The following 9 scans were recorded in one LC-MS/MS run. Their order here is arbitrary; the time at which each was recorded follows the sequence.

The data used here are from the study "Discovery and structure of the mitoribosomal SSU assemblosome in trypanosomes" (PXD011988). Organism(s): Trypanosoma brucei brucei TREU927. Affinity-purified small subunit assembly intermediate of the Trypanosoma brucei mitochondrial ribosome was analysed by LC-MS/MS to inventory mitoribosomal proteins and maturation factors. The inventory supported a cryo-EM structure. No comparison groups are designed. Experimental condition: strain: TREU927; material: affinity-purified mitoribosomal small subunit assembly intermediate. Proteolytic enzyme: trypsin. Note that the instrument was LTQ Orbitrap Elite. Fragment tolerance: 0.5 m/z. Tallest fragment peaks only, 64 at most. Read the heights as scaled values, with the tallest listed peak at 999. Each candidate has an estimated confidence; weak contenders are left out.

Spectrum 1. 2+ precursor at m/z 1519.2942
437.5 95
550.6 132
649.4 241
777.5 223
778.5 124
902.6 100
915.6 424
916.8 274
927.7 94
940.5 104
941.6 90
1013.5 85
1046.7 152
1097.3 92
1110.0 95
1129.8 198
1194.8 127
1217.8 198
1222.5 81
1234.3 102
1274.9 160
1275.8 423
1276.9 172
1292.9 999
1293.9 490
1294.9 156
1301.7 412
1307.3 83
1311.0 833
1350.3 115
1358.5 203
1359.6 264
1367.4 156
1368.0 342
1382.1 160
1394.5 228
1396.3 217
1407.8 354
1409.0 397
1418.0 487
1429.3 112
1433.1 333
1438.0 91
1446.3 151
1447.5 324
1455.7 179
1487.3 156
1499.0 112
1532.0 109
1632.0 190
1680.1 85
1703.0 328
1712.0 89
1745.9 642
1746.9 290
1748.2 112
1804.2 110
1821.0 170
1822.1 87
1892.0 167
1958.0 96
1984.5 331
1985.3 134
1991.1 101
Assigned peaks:
m/z 915.6: y8
m/z 1129.8: y10
m/z 1292.9: y11
m/z 1407.8: y12
m/z 1821.0: y16
m/z 1984.5: y17
m/z 1394.5: y24(2+)
m/z 437.5: b4
m/z 550.6: b5
m/z 649.4: b6
m/z 777.5: b7
m/z 940.5: b8
m/z 1217.8: b10
m/z 1532.0: b13
m/z 1745.9: b15
m/z 1311.0: b22(2+)
m/z 1367.4: b23(2+)
m/z 1418.0: b24(2+)
m/z 1446.3: b25(2+)
m/z 1274.9: y11-H2O
m/z 1275.8: y11-NH3
m/z 1892.0: b16-NH3
m/z 1991.1: b17-NH3
m/z 1301.7: b11-NH3 or y22(2+)
m/z 778.5: b7 iso1
m/z 916.8: y8 iso1
m/z 1276.9: y11-NH3 iso1
m/z 1293.9: y11 iso1
m/z 1746.9: b15 iso1
m/z 1822.1: y16 iso1
Proposed sequence: HLADIVQYNYTNVVDYVDREVLLTGK, 0.90
Elution time: 78.7 minutes

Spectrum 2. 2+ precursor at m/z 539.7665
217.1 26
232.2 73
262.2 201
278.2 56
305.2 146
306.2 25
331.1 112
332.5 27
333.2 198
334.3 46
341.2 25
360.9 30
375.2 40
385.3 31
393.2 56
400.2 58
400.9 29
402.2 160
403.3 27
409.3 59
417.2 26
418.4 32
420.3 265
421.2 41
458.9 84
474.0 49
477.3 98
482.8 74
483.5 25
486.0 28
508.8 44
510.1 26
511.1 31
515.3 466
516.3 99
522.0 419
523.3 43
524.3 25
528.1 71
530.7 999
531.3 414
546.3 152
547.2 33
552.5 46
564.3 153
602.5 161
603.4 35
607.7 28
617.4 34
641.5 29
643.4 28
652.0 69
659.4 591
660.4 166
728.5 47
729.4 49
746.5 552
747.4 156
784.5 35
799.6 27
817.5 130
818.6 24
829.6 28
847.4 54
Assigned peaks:
m/z 232.2: y2
m/z 331.1: y3
m/z 418.4: y4
m/z 515.3: y5
m/z 602.5: y6
m/z 659.4: y7
m/z 746.5: y8
m/z 817.5: y9
m/z 262.2: b3
m/z 333.2: b4
m/z 420.3: b5
m/z 477.3: b6
m/z 564.3: b7
m/z 847.4: b10
m/z 641.5: y7-H2O
m/z 728.5: y8-H2O
m/z 729.4: y8-NH3
m/z 402.2: b5-H2O
m/z 546.3: b7-H2O
m/z 305.2: a4
m/z 530.7: parent-H2O(2+)
m/z 403.3: b5-H2O iso1
m/z 421.2: b5 iso1
m/z 516.3: y5 iso1
m/z 547.2: b7-H2O iso1
m/z 603.4: y6 iso1
m/z 660.4: y7 iso1
m/z 747.4: y8 iso1
m/z 818.6: y9 iso1
Proposed sequence: GGFASGSPSVGR, 0.99
Elution time: 12.2 minutes

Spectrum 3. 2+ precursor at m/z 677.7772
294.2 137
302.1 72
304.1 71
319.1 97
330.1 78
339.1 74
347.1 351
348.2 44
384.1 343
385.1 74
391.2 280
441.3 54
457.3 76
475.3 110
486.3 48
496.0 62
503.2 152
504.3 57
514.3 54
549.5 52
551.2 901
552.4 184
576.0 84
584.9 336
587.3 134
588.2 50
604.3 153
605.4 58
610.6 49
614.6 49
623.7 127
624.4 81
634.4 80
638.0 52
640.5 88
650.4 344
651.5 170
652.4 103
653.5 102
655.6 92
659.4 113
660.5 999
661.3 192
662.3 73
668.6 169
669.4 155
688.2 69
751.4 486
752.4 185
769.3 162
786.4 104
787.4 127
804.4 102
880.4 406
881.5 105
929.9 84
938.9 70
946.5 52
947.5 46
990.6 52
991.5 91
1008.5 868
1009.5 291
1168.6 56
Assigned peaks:
m/z 304.1: y2
m/z 391.2: y3
m/z 551.2: y4
m/z 650.4: y5
m/z 751.4: y6
m/z 880.4: y7
m/z 1008.5: y8
m/z 1168.6: y9
m/z 584.9: y9(2+)
m/z 347.1: b2
m/z 475.3: b3
m/z 604.3: b4
m/z 804.4: b6
m/z 990.6: y8-H2O
m/z 991.5: y8-NH3
m/z 330.1: b2-NH3
m/z 457.3: b3-H2O
m/z 587.3: b4-NH3
m/z 688.2: b5-NH3
m/z 786.4: b6-H2O
m/z 946.5: b7-H2O
m/z 319.1: a2
m/z 668.6: parent-H2O(2+)
m/z 552.4: y4 iso1
m/z 588.2: b4-NH3 iso1
m/z 605.4: b4 iso1
m/z 651.5: y5 iso1
m/z 752.4: y6 iso1
m/z 881.5: y7 iso1
m/z 1009.5: y8 iso1
Proposed sequence: WC(cam)QETVC(cam)SER, 0.99
Elution time: 13.4 minutes

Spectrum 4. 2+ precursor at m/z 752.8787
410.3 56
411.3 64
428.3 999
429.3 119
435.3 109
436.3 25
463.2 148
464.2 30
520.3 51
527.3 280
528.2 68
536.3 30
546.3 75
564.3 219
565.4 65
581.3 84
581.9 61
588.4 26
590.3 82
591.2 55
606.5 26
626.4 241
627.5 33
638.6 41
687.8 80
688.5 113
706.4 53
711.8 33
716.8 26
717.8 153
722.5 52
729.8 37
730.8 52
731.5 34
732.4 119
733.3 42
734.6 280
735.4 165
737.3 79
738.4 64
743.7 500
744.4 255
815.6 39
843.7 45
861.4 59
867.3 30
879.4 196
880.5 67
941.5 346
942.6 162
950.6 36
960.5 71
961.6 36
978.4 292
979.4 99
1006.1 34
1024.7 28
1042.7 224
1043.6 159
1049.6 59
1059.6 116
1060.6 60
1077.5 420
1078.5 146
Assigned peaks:
m/z 428.3: y4
m/z 527.3: y5
m/z 626.4: y6
m/z 941.5: y8
m/z 1042.7: y9
m/z 590.3: y10(2+)
m/z 463.2: b4
m/z 564.3: b5
m/z 879.4: b7
m/z 978.4: b8
m/z 1077.5: b9
m/z 410.3: y4-H2O
m/z 411.3: y4-NH3
m/z 688.5: y12-H2O(2+)
m/z 546.3: b5-H2O
m/z 861.4: b7-H2O
m/z 960.5: b8-H2O
m/z 1059.6: b9-H2O
m/z 536.3: a5
m/z 743.7: parent-H2O(2+)
m/z 429.3: y4 iso1
m/z 464.2: b4 iso1
m/z 528.2: y5 iso1
m/z 565.4: b5 iso1
m/z 627.5: y6 iso1
m/z 880.5: b7 iso1
m/z 942.6: y8 iso1
m/z 961.6: b8-H2O iso1
m/z 979.4: b8 iso1
m/z 1043.6: y9 iso1
m/z 1078.5: b9 iso1
Proposed sequence: (pyro)-QVDHTWEVVPVGR, 0.99
Elution time: 44.1 minutes

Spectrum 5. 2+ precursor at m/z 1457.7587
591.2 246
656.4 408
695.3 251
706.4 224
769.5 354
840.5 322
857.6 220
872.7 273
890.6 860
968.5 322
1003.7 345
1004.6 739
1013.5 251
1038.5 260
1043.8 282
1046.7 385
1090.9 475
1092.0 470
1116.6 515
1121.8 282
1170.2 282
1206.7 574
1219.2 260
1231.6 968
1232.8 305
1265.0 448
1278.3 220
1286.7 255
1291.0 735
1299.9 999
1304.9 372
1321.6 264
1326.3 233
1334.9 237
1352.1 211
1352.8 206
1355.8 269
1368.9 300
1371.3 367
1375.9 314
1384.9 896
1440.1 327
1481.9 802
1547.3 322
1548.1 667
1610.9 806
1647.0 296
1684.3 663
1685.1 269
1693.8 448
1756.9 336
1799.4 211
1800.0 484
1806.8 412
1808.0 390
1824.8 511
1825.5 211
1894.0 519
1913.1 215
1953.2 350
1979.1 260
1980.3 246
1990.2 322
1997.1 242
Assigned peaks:
m/z 890.6: y8
m/z 1003.7: y9
m/z 1090.9: y10
m/z 1304.9: y12
m/z 1547.3: y14
m/z 1684.3: y15
m/z 1799.4: y16
m/z 1038.5: y18(2+)
m/z 1299.9: y23(2+)
m/z 656.4: b6
m/z 769.5: b7
m/z 840.5: b8
m/z 1116.6: b10
m/z 1231.6: b11
m/z 1368.9: b12
m/z 1481.9: b13
m/z 1610.9: b14
m/z 1824.8: b16
m/z 1384.9: b25(2+)
m/z 872.7: y8-H2O
m/z 1894.0: b17-H2O
m/z 1997.1: a18
m/z 1232.8: b11 iso1
Proposed sequence: GMQHSDLAYLDHLETLSLPFSVVLTK, 0.99
Elution time: 76.0 minutes

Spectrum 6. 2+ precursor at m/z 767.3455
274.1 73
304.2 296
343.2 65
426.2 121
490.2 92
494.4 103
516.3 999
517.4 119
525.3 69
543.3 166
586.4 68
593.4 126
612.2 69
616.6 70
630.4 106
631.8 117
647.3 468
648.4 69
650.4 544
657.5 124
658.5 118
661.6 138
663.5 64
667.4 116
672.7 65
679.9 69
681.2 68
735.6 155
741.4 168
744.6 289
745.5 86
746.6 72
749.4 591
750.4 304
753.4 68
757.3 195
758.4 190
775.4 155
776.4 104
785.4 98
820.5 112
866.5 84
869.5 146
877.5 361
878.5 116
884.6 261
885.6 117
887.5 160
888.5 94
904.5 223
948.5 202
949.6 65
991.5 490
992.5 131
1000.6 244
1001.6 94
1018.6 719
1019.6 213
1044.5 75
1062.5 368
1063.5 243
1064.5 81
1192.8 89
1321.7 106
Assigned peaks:
m/z 304.2: y2
m/z 516.3: y4
m/z 647.3: y5
m/z 775.4: y6
m/z 904.5: y7
m/z 991.5: y8
m/z 1062.5: y9
m/z 631.8: y11(2+)
m/z 543.3: b6
m/z 630.4: b7
m/z 887.5: b9
m/z 1018.6: b10
m/z 757.3: y6-H2O
m/z 1044.5: y9-H2O
m/z 525.3: b6-H2O
m/z 612.2: b7-H2O
m/z 741.4: b8-H2O
m/z 869.5: b9-H2O
m/z 1000.6: b10-H2O
m/z 517.4: y4 iso1
m/z 648.4: y5 iso1
m/z 888.5: b9 iso1
m/z 992.5: y8 iso1
m/z 1001.6: b10-H2O iso1
m/z 1019.6: b10 iso1
m/z 1063.5: y9 iso1
Proposed sequence: GDVSLASEQMPDER, 0.99
Elution time: 25.2 minutes

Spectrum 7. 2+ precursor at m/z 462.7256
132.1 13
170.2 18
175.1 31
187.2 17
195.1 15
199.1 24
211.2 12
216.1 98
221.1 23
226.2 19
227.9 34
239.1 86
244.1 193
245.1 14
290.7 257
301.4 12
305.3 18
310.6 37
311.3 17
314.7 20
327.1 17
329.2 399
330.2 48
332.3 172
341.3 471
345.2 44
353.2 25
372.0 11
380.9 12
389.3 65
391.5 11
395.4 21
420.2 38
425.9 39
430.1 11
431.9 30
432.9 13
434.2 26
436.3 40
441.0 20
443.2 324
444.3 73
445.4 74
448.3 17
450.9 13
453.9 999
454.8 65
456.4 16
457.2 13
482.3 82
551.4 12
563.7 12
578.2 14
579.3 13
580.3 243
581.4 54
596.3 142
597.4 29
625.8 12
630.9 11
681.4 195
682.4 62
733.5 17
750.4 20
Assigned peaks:
m/z 175.1: y1
m/z 329.2: y3
m/z 443.2: y4
m/z 580.3: y5
m/z 290.7: y5(2+)
m/z 681.4: y6
m/z 341.3: y6(2+)
m/z 244.1: b2
m/z 345.2: b3
m/z 482.3: b4
m/z 596.3: b5
m/z 332.3: y6-H2O(2+)
m/z 216.1: a2
m/z 453.9: parent-H2O(2+)
m/z 444.3: y4 iso1
m/z 581.4: y5 iso1
m/z 597.4: b5 iso1
m/z 682.4: y6 iso1
Proposed sequence: GWTHNPGR, 0.99
Elution time: 2.7 minutes

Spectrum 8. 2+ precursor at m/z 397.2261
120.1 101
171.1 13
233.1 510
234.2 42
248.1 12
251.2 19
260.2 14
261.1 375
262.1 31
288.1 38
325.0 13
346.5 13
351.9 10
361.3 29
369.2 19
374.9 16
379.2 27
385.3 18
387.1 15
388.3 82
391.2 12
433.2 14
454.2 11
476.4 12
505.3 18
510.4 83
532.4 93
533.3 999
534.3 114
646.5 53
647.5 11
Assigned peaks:
m/z 361.3: y3
m/z 533.3: y5
m/z 646.5: y6
m/z 261.1: b2
m/z 433.2: b4
m/z 233.1: a2
m/z 388.3: parent-H2O(2+)
m/z 534.3: y5 iso1
Proposed sequence: FLGDLTK, 0.99
Elution time: 22.8 minutes

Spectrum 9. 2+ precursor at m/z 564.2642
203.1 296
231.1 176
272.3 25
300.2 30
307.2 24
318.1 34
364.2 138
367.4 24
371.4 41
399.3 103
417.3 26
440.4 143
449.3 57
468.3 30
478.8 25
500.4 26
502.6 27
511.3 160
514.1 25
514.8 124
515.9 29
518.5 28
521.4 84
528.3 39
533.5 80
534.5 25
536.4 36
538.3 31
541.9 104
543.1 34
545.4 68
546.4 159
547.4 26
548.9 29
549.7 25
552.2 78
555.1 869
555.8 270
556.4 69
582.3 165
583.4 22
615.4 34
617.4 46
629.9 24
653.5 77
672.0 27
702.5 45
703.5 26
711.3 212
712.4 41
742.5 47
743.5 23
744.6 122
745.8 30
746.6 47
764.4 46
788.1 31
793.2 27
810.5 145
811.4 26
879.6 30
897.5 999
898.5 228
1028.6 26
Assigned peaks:
m/z 307.2: y2
m/z 364.2: y3
m/z 511.3: y4
m/z 582.3: y5
m/z 711.3: y6
m/z 810.5: y7
m/z 897.5: y8
m/z 1028.6: y9
m/z 514.8: y9(2+)
m/z 231.1: b2
m/z 318.1: b3
m/z 417.3: b4
m/z 546.4: b5
m/z 617.4: b6
m/z 764.4: b7
m/z 440.4: y8-H2O(2+)
m/z 300.2: b3-H2O
m/z 399.3: b4-H2O
m/z 528.3: b5-H2O
m/z 203.1: a2
m/z 555.1: parent-H2O(2+)
m/z 547.4: b5 iso1
m/z 583.4: y5 iso1
m/z 712.4: y6 iso1
m/z 811.4: y7 iso1
m/z 898.5: y8 iso1
Proposed sequence: VMSVEAFGC(cam)K, 0.99
Elution time: 26.1 minutes